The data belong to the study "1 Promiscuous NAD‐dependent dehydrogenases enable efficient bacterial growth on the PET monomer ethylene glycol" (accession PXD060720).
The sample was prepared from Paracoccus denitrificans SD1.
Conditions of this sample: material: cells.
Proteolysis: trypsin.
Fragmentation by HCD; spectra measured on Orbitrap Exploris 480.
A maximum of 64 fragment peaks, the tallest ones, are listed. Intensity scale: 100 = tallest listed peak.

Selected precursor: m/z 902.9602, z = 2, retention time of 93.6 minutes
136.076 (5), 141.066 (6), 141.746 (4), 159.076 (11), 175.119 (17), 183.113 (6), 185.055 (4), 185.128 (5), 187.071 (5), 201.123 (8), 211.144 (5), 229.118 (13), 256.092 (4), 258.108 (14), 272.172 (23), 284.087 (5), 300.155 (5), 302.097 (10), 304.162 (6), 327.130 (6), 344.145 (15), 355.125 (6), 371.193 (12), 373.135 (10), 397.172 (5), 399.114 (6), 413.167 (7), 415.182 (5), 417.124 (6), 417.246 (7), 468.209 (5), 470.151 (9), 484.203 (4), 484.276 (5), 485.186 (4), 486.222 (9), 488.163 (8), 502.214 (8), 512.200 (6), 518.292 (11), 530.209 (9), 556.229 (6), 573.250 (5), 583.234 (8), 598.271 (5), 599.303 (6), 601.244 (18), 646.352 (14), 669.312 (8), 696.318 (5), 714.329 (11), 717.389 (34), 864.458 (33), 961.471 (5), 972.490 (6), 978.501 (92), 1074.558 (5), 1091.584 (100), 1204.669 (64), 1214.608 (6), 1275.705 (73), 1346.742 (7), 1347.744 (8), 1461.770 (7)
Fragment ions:
175.119,y1 +R
304.162,y2 +E
417.246,y3 +L
518.292,y4 +T
646.352,y5 +Q
717.389,y6 +A
864.458,y7 +F
978.501,y8 +N
1091.584,y9 +L
1204.669,y10 +L
1275.705,y11 +A
1346.742,y12 +A
1461.770,y13 +N(+0.98)
229.118,b2 +LD
344.145,b3 +D
530.209,b5 +N(+0.98)A
601.244,b6 +A
714.329,b7 +L
961.471,y8-17
1074.558,y9-17
512.200,b5-18
583.234,b6-18
696.318,b7-18
201.123,a2
502.214,a5
573.250,a6
159.076,int. N(+0.98)A-28
185.128,int. AL
187.071,int. N(+0.98)A
258.108,int. N(+0.98)AA
302.097,int. DN(+0.98)A
371.193,int. N(+0.98)AAL
373.135,int. DN(+0.98)AA
417.124,int. DDN(+0.98)A
1347.744,y12 13C
Best candidate: LDDN(+0.98)AALLNFAQTLER 98%
Modified residues: deamidation on N4
Molecular formula: C78H125N21O28
Theoretical neutral mass: 1803.9003 Da
Precursor error: +3.1 ppm
Backbone bonds with an ion: 14 of 15
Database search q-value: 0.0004
Protein match: Isocitrate dehydrogenase [NADP] (Pden_2961, A1B6A1)
Order taken from the database: L1-D2